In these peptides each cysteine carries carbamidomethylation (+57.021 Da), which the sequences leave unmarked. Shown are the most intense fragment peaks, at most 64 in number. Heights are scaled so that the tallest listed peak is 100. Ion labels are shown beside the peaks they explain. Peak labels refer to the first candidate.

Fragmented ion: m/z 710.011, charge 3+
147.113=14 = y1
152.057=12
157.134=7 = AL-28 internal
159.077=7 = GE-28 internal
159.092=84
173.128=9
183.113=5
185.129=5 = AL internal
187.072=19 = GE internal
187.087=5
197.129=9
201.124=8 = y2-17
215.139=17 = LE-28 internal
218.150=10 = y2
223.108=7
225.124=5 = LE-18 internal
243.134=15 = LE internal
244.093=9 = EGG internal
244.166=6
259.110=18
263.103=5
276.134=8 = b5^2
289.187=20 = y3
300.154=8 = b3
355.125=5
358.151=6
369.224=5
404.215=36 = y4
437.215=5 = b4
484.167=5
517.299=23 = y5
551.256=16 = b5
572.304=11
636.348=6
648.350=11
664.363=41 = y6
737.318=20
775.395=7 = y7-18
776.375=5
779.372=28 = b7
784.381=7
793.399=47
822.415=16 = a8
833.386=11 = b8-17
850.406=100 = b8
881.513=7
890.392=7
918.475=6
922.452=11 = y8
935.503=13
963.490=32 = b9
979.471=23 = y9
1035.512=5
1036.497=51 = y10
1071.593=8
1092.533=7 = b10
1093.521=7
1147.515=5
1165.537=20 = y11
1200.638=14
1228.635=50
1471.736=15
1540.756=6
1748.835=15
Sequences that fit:
#1 LGEHNIDALEGGEQ[+0.9840]FIDAAK - 0.98
Modified residues: deamidation on Q14
Elemental formula: C92H142N24O34
Intensity explained: 57%
Backbone bonds with an ion: 15 of 19
Residues whose order the peaks leave open: L1-E3, I6-D7, E13-Q14

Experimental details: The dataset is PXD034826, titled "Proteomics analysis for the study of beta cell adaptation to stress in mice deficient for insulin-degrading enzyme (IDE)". The sample originates from Mus musculus. Conditions of this sample: strain: NOD; material: pancreatic islets. Proteins were subjected to digestion with trypsin. The data come from timsTOF. Fragments with a clear isotope pattern were recalculated as singly charged ions.